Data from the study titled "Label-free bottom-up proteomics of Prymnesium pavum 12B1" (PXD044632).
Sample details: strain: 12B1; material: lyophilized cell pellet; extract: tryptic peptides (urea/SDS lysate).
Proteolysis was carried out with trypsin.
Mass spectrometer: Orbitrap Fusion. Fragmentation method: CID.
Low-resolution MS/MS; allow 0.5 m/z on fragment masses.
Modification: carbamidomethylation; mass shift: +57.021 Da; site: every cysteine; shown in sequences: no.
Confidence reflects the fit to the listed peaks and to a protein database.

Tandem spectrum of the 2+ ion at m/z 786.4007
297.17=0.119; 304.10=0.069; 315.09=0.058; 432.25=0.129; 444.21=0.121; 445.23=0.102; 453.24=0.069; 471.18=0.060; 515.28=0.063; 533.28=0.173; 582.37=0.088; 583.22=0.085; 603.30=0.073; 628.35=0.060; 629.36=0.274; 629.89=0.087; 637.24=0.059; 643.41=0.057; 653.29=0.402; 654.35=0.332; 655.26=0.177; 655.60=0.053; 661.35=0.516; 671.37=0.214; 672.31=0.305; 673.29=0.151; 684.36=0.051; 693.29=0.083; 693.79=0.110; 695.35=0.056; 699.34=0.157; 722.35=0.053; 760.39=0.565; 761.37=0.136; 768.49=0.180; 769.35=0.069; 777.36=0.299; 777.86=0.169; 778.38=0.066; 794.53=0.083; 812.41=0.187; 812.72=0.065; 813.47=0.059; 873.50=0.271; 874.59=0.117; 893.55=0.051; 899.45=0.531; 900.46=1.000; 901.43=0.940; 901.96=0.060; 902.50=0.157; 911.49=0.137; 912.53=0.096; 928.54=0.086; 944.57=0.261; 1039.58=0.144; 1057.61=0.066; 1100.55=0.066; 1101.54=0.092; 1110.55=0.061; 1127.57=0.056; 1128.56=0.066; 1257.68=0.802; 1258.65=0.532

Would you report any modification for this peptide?
Negative.

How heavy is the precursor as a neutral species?
1570.787 Da, i.e. (m/z − 1.00728) × 2.

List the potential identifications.
VSQPSEAIVQTQER (confidence 99%)

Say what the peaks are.
1257.68,y11+
760.39,y6+
1258.65,y11+ isotope
661.35,y5+
777.36,prec-H2O++
629.36,y11++
873.50,y7+
944.57,y8+
671.37,a7+
812.41,b8+
533.28,y4+
699.34,b7+
1039.58,b10+
911.49,b9+
761.37,y6+ isotope
432.25,y3+
297.17,b3-H2O+
874.59,y7+ isotope
912.53,b9+ isotope
693.29,y12++
304.10,y2+
515.28,y4-H2O+
471.18,a5+
628.35,b6+
315.09,b3+
643.41,y5-H2O+
893.55,b9-H2O+
684.36,y12-H2O++

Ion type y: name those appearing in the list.
y2, y3, y4, y5, y6, y7, y8, y11 and y12.

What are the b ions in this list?
b3, b6, b7, b8, b9 and b10.